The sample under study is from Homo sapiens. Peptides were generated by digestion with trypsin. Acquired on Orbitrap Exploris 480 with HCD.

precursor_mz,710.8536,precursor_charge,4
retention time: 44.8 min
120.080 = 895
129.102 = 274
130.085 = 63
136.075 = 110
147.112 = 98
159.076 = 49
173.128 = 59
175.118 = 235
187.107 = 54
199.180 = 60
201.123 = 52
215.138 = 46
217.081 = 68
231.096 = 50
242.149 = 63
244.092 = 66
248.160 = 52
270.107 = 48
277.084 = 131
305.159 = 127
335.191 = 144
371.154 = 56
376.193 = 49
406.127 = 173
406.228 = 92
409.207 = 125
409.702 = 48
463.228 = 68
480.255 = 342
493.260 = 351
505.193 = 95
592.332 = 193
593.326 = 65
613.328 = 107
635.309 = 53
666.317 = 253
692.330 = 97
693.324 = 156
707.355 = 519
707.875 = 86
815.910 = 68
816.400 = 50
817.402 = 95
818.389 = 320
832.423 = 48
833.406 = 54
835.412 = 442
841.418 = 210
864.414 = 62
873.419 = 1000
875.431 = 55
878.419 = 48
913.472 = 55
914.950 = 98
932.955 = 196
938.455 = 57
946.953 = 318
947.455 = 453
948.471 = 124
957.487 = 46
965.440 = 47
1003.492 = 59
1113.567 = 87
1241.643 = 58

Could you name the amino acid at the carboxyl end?
That is lysine (K).

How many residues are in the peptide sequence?
A total of 25 residues.

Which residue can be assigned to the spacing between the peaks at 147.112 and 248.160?
The gap comes to 101.048. The residue that fits is threonine (T), residue mass 101.048.

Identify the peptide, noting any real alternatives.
{"M[Oxidation]EEVKEANIRVVSEDFLQDVSASTK": 0.99}

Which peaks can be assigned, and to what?
imm. F (120.080); y1-H2O (129.102); y1-NH3 (130.085); y1 (147.112); int. SA (159.076); int. VS (187.107); int. SE (217.081); int. LQ (242.149); int. QD (244.092); y2 (248.160); b2 (277.084); y3 (335.191); b3 (406.127); y4 (406.228); y8-H2O++ (409.207); y5 (493.260); b4 (505.193); y6 (592.332); y7 (707.355); b12++ (707.875); b14++ (815.910); y8-H2O (817.402); y8-NH3 (818.389); y8 (835.412); b15-H2O++ (864.414); b15++ (873.419); b16++ (946.953); b16++ M+1 (947.455); b17++ (1003.492)